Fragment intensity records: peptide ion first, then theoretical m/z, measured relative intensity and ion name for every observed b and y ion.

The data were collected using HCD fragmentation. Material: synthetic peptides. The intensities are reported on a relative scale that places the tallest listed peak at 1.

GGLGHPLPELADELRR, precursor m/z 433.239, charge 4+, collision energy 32
115.050,0.096 <b2>
175.119,0.184 <y1>
222.656,0.076 <y3^2+>
228.134,0.015 <b3>
260.137,0.007 <b6^2+>
287.177,0.161 <y4^2+>
331.220,0.014 <y2>
344.690,0.037 <y5^2+>
366.868,0.139 <y9^3+>
380.209,0.182 <y6^2+>
422.215,0.057 <b5>
436.751,0.412 <y7^2+>
444.304,0.025 <y3>
482.600,0.047 <y12^3+>
501.272,0.241 <y8^2+>
501.607,0.030 <y13^3+>
519.267,0.054 <b6>
539.302,0.021 <y14^3+>
549.799,0.998 <y9^2+>
558.309,0.006 <y15^3+>
573.347,0.092 <y4>
606.341,0.091 <y10^2+>
632.352,0.068 <b7>
654.867,1.000 <y11^2+>
688.374,0.025 <y5>
723.397,0.005 <y12^2+>
751.907,0.011 <y13^2+>
759.411,0.033 <y6>
858.447,0.017 <b9>
872.495,0.016 <y7>
1001.537,0.010 <y8>
1098.590,0.041 <y9>

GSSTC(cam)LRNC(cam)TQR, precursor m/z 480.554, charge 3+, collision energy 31
145.061,0.103 <b2>
175.119,0.106 <y1>
404.225,0.040 <y3>
417.704,0.102 <y6^2+>
474.246,0.300 <y7^2+>
554.261,0.575 <y8^2+>
564.256,0.017 <y4>
604.785,0.545 <y9^2+>
648.301,1.000 <y10^2+>
678.299,0.039 <y5>

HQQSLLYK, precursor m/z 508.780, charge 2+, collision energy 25
147.113,0.541 <y1>
241.111,0.005 <b4^2+>
266.125,0.573 <b2>
297.653,0.051 <b5^2+>
310.176,0.766 <y2>
354.195,0.054 <b6^2+>
394.183,0.060 <b3>
423.260,0.166 <y3>
435.727,0.009 <b7^2+>
440.250,0.133 <y7^2+>
481.215,0.076 <b4>
536.344,0.045 <y4>
594.299,0.365 <b5>
623.376,0.127 <y5>
707.383,1.000 <b6>
751.435,0.604 <y6>
870.447,0.414 <b7>
879.493,0.744 <y7>

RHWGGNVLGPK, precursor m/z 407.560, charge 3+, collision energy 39
147.113,0.400 <y1>
147.587,0.167 <b2^2+>
240.627,0.082 <b3^2+>
244.166,0.705 <y2>
269.138,0.174 <b4^2+>
294.167,0.842 <b2>
297.648,0.137 <b5^2+>
301.187,1.000 <y3>
354.670,0.293 <b6^2+>
404.204,0.033 <b7^2+>
414.271,0.343 <y4>
480.247,0.051 <b3>
513.340,0.066 <y5>
537.268,0.042 <b4>
594.290,0.202 <b5>
627.382,0.031 <y6>
684.404,0.049 <y7>
708.332,0.544 <b6>
741.425,0.111 <y8>
807.401,0.069 <b7>

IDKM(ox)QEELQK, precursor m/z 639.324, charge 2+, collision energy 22
147.113,0.170 <y1>
275.171,0.075 <y2>
357.213,0.164 <b3>
388.255,0.152 <y3>
504.249,0.041 <b4>
517.298,0.159 <y4>
525.268,1.000 <y8^2+>
566.271,0.123 <b9^2+>
582.782,0.408 <y9^2+>
632.307,0.114 <b5>
646.341,0.082 <y5>
761.350,0.126 <b6>
774.399,0.084 <y6>
890.392,0.089 <b7>
921.435,0.248 <y7>
1003.477,0.100 <b8>
1131.535,0.169 <b9>

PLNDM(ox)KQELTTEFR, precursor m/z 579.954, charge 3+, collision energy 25
175.119,0.051 <y1>
211.144,0.344 <b2>
276.642,0.010 <y4^2+>
322.187,0.347 <y2>
325.187,0.106 <b3>
327.166,0.036 <y5^2+>
358.176,0.017 <b6^2+>
383.708,0.015 <y6^2+>
422.205,0.119 <b7^2+>
440.214,0.227 <b4>
448.230,0.005 <y7^2+>
451.230,0.091 <y3>
486.726,0.308 <b8^2+>
512.259,0.055 <y8^2+>
543.268,0.325 <b9^2+>
552.278,0.401 <y4>
576.306,0.055 <y9^2+>
587.249,0.093 <b5>
593.792,0.098 <b10^2+>
644.316,0.024 <b11^2+>
649.824,0.340 <y10^2+>
653.325,0.806 <y5>
707.338,0.146 <y11^2+>
708.837,0.082 <b12^2+>
715.344,0.155 <b6>
764.359,1.000 <y12^2+>
766.409,0.327 <y6>
820.901,0.366 <y13^2+>
843.403,0.017 <b7>
895.452,0.223 <y7>
972.445,0.033 <b8>
1023.511,0.074 <y8>
1085.530,0.011 <b9>
1151.605,0.012 <y9>

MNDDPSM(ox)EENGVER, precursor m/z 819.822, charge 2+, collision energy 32
175.119,0.246 <y1>
246.091,0.431 <b2>
304.162,0.213 <y2>
361.118,0.223 <b3>
460.251,0.198 <y4>
476.145,0.237 <b4>
574.294,0.328 <y5>
582.253,0.875 <y10^2+>
703.337,0.348 <y6>
832.380,0.540 <y7>
979.415,0.225 <y8>
1066.447,0.350 <y9>
1163.500,1.000 <y10>
1278.527,0.084 <y11>
1393.554,0.171 <y12>

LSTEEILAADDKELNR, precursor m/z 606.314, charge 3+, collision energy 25
175.119,0.058 <y1>
201.123,0.345 <b2>
289.162,0.026 <y2>
387.709,0.052 <y6^2+>
431.214,0.028 <b4>
480.741,0.058 <y8^2+>
516.259,0.143 <y9^2+>
531.289,0.041 <y4>
572.801,0.222 <y10^2+>
629.344,0.186 <y11^2+>
659.383,0.073 <y5>
673.340,0.095 <b6>
693.865,0.395 <y12^2+>
758.386,0.352 <y13^2+>
774.410,0.081 <y6>
808.910,1.000 <y14^2+>
852.426,0.798 <y15^2+>
960.474,0.051 <y8>
1031.512,0.047 <y9>